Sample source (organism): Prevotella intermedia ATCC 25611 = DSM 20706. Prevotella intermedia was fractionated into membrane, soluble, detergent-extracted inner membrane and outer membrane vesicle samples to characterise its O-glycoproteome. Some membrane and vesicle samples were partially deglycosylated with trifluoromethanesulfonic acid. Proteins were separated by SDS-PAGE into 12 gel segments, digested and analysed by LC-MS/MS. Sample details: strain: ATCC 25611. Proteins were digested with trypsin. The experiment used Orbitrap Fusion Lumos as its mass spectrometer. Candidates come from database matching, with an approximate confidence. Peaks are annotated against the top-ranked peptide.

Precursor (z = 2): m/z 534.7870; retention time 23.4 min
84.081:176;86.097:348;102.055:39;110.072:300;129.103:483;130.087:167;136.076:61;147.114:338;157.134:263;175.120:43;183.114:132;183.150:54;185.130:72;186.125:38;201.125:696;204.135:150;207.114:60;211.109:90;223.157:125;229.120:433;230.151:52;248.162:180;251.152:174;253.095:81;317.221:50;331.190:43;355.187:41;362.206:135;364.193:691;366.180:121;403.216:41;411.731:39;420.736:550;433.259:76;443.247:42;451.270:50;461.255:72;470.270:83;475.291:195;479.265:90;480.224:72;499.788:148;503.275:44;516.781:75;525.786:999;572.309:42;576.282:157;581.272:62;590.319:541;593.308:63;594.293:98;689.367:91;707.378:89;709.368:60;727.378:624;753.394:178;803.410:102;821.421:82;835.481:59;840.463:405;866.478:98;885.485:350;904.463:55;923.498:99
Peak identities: 147.114 (y1 +K); 248.162 (y2 +T); 362.206 (y3 +N); 475.291 (y4 +I); 590.319 (y5 +D); 727.378 (y6 +H); 364.193 (y6^2); 840.463 (y7 +L); 420.736 (y7^2); 470.270 (y8^2 +V); 229.120 (b2 +EV); 479.265 (b4 +LH); 594.293 (b5 +D); 707.378 (b6 +I); 821.421 (b7 +N); 129.103 (y1-18); 130.087 (y1-17); 230.151 (y2-18); 572.309 (y5-18); 709.368 (y6-18); 355.187 (y6-18^2); 411.731 (y7-18^2); 211.109 (b2-18); 461.255 (b4-18); 576.282 (b5-18); 689.367 (b6-18); 803.410 (b7-18); 904.463 (b8-18); 102.055 (a1); 201.125 (a2); 451.270 (a4); 525.786 (p-18^2); 223.157 (int LH-28); 251.152 (int LH); 253.095 (int HD); 366.180 (int LHD); 480.224 (int HDIN); 84.081 (immonium K-17); 86.097 (immonium L/I); 110.072 (immonium H)
ID: EVLHDINTK
Reliability: very high, 99%
Also possible: -
Molecular formula: C46H77N13O16; Theoretical neutral mass: 1067.5611 Da; Mass error: -1.6 ppm; Share of listed intensity explained: 80%; Precursor neutral mass: 1067.559 Da; Order not shown by the fragments: none
Likely co-fragmented peptide: ALGERPEIGK [z=2] - 185.130 (b2); 204.135 (y2); 317.221 (y3); 753.394 (b7); 866.478 (b8); 885.485 (y8); 923.498 (b9)